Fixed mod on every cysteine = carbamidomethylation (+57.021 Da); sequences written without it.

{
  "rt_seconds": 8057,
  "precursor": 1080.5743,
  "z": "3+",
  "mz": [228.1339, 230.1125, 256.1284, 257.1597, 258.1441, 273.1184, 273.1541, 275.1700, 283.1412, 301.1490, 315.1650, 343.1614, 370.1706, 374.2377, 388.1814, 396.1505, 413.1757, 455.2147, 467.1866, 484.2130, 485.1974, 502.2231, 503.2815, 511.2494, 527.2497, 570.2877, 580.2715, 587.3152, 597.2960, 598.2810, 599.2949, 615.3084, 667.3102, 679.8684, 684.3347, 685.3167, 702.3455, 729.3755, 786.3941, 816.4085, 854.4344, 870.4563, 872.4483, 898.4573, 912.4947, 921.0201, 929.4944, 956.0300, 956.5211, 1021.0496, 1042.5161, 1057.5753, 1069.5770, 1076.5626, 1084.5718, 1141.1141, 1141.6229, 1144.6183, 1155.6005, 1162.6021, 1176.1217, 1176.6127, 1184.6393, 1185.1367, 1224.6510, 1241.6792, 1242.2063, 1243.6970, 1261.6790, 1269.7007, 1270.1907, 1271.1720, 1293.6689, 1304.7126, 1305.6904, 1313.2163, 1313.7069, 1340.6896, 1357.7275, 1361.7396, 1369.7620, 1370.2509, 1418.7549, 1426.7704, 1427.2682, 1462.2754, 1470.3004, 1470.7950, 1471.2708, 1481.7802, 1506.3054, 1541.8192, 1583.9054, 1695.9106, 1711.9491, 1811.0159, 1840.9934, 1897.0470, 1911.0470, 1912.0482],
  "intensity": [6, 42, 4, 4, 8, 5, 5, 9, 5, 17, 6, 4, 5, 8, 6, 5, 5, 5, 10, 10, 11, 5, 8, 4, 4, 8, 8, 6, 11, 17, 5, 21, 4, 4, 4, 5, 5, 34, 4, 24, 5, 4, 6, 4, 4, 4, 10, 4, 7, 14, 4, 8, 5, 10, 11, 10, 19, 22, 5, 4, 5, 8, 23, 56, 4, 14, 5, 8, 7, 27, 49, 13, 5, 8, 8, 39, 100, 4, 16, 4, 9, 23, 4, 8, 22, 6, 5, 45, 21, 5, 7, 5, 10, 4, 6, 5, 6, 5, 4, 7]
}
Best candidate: SAAASNLSGLSLQEAQQILNVSKLSPEEVQK, 99%
Formula: C138H235N39O50; Theoretical neutral mass: 3238.7045 Da; Error: -1.1 ppm; Intensity explained: 70%; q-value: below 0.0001
Peaks accounted for:
mz,ion
1313.7069,y24²⁺+i
1185.1367,y21²⁺+i
1470.7950,y13
230.1125,b3
1313.2163,y24²⁺
729.3755,y6
1269.7007,y23²⁺
816.4085,y7
1184.6393,y21²⁺
1144.6183,y10
1427.2682,y26²⁺+i
615.3084,b7
1141.6229,y20²⁺+i
301.1490,b4
598.2810,b7-NH3
1357.7275,y12
485.1974,b6-NH3
597.2960,b7-H2O
1084.5718,y19²⁺
929.4944,y8
1141.1141,y20²⁺
484.2130,b6-H2O
1583.9054,y14
1369.7620,y25²⁺
275.1700,y2
258.1441,y2-NH3
374.2377,y3
1304.7126,b26²⁺
503.2815,y4
1057.5753,y9
1243.6970,y11
1426.7704,y26²⁺
1912.0482,y17+i
388.1814,b5
1711.9491,y15
872.4483,b10
228.1339,int NL
587.3152,a7
315.1650,int SNL
1470.3004,y27²⁺
502.2231,b6
283.1412,b4-H2O
702.3455,b8
455.2147,int PEEV
273.1541,a4
273.1184,int ASN
854.4344,b10-H2O
685.3167,b8-NH3
1176.1217,y21-NH3²⁺
370.1706,b5-H2O
956.0300,y17²⁺
1911.0470,y17
684.3347,b8-H2O
257.1597,y2-H2O
1340.6896,y12-NH3

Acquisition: Species in the dataset: Homo sapiens and Mus musculus. Digestion of the proteins employed trypsin. Analysis was carried out on Q Exactive.